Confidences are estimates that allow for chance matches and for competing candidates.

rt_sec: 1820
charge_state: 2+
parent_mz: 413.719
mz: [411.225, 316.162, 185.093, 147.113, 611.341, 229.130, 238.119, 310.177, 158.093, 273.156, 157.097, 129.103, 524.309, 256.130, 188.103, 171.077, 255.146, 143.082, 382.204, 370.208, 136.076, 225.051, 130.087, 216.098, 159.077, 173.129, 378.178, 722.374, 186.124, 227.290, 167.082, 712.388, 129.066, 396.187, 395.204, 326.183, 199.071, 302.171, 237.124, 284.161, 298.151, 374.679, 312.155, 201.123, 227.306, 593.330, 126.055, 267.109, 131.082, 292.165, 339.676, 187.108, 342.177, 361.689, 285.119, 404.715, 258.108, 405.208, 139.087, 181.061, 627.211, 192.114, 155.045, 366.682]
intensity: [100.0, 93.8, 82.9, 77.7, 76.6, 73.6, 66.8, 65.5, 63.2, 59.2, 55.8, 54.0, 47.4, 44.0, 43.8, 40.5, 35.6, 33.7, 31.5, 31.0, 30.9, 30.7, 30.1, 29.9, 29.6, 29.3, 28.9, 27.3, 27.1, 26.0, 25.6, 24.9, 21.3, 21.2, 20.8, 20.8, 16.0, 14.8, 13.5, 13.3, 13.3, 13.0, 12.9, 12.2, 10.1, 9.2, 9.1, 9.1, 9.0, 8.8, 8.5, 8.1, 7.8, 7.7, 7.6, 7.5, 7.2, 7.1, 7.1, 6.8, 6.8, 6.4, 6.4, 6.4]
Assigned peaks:
- y1, 147.113
- y2, 310.177
- y3, 411.225
- y4, 524.309
- y5, 611.341
- y6, 712.388
- b2, 216.098
- y1-H2O, 129.103
- y1-NH3, 130.087
- y2-H2O, 292.165
- y5-H2O, 593.330
- b2-NH3, 199.071
- b3-H2O, 285.119
- a2, 188.103
- prec-H2O++, 404.715
- prec-NH3++, 405.208
- int TSI-H2O, 284.161
- int TSI, 302.171
- immonium Y, 136.076
Peptide: NTSITYK
Conf.: very high
Mods: none
Monoisotopic mass: 825.4232 Da
Explained intensity: 36%
Bonds covered: 6 of 6
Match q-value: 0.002
Precursor neutral mass: 825.423 Da

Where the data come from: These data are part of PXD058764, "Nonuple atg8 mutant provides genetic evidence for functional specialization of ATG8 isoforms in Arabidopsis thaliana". The biological material was derived from Arabidopsis thaliana. Experimental condition: strain: Col-0; material: seedlings, 7-day-old; extract: streptavidin pull-down of biotinylated proteins, on-bead trypsin digest. The protein sample was treated with trypsin for digestion. Instrument: Orbitrap Exploris 480 (fragmentation by HCD).